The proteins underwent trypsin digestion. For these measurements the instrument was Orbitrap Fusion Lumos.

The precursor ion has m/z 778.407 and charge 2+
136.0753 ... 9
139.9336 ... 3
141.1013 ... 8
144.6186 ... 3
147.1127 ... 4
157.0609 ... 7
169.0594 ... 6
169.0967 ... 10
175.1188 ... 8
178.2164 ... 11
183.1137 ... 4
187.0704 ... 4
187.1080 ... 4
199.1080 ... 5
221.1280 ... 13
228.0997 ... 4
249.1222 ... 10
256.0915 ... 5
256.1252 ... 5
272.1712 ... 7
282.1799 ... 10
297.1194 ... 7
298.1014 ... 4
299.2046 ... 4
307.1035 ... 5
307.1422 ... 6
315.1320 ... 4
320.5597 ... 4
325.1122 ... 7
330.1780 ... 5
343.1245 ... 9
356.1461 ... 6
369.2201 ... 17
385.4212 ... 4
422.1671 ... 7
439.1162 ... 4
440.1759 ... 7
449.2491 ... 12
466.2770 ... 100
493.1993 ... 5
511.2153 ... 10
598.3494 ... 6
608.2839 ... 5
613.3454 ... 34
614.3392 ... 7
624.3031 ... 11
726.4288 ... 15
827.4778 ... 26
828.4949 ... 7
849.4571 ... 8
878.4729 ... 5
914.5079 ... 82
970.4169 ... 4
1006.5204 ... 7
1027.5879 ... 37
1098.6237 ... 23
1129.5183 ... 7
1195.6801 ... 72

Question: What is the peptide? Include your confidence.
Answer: EGSSPALSTLFPPPR
Chance of being right: 0.99

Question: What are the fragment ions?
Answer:
141.1013  int PA-CO
169.0594  b2-H2O
169.0967  int PA
175.1188  y1
187.0704  b2
256.0915  b3-H2O
272.1712  y2
282.1799  int PAL
343.1245  b4-H2O
369.2201  y3
440.1759  b5-H2O
449.2491  y4-NH3
466.2770  y4
511.2153  b6-H2O
598.3494  y11 2+
613.3454  y5
624.3031  b7-H2O
726.4288  y6
827.4778  y7
914.5079  y8
1027.5879  y9
1098.6237  y10
1195.6801  y11

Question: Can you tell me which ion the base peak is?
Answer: m/z 466.2770 represents y4, namely the last 4 residues (PPPR), charge 1+.